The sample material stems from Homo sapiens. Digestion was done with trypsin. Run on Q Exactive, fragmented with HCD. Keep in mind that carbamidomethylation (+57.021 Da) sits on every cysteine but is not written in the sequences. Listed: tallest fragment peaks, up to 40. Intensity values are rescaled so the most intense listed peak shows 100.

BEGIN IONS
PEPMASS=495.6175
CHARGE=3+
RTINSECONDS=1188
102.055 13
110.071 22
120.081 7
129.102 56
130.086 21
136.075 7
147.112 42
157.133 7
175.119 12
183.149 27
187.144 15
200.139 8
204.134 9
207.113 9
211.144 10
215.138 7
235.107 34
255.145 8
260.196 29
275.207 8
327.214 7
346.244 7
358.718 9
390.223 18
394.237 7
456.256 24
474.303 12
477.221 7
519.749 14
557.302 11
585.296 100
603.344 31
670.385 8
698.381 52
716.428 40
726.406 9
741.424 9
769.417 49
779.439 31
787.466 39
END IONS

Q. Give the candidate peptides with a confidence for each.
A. RVAEELALEQAKK (confidence 0.99)

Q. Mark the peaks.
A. 147.11 [y1]; 275.21 [y2]; 346.24 [y3]; 474.30 [y4]; 603.34 [y5]; 716.43 [y6]; 358.72 [y6++]; 787.47 [y7]; 394.24 [y7++]; 327.21 [b3]; 456.26 [b4]; 585.30 [b5]; 698.38 [b6]; 769.42 [b7]; 129.10 [y1-H2O]; 130.09 [y1-NH3]; 120.08 [b2-NH3++]; 557.30 [a5]; 670.39 [a6]; 741.42 [a7]; 200.14 [int(AK)]; 102.06 [imm E]